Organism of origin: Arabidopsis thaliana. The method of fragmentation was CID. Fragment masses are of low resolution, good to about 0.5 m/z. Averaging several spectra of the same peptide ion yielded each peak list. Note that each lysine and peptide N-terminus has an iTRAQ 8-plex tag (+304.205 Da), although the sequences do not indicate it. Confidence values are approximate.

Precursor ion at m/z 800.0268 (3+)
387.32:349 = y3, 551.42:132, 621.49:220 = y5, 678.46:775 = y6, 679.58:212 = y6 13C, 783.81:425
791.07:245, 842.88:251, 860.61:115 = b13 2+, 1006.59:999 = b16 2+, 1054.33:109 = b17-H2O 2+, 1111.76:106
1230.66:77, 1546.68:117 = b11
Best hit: DSEDFSDEMGESSGAYIVR
Reliability: 0.60
Other possibilities: -